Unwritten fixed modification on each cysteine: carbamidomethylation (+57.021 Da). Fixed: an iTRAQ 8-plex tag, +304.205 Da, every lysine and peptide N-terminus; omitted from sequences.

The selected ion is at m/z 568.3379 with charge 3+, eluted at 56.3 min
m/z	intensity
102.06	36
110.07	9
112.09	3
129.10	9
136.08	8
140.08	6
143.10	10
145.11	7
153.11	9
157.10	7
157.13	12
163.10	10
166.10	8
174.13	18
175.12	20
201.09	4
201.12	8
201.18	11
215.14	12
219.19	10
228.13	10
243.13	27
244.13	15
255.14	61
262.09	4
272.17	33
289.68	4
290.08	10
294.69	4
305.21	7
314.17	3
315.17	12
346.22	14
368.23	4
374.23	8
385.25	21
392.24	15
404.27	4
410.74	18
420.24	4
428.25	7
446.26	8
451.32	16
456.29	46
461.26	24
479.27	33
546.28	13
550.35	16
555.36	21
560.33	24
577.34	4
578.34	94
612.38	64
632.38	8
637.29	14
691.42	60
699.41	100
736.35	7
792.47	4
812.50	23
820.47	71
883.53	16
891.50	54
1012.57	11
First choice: SSVLEALSGVALPR
Probability: 90%
Alternative assignments: SSVLEAISGVALPR, probability 10%
The sequence fits with Ile and with Leu.
PTMs: only the fixed ones
Precursor error: -0.8 ppm
Share of listed intensity explained: 78%
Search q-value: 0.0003
Observed mass: 1701.992 Da
Order taken from the database: none
Marked peaks, assuming the first: 102.06 is imm(E), 112.09 is imm(R-NH3), 129.10 is internal GV-CO, 157.10 is internal GV, 175.12 is y1, 201.09 is internal EA, 201.12 is internal LS, 215.14 is internal LE-CO, 228.13 is internal GVA, 243.13 is internal LE, 244.13 is internal SGV, 255.14 is y2-NH3, 272.17 is y2, 314.17 is internal LEA, 315.17 is internal SGVA, 368.23 is y3-NH3, 385.25 is y3, 392.24 is b1, 456.29 is y4, 461.26 is b2-H2O, 479.27 is b2, 550.35 is a3, 555.36 is y5, 560.33 is b3-H2O, 578.34 is b3, 612.38 is y6, 691.42 is b4, 699.41 is y7, 812.50 is y8, 820.47 is b5, 883.53 is y9, 891.50 is b6, 1012.57 is y10

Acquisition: Protease used: trypsin. The mass spectrometer was Q Exactive.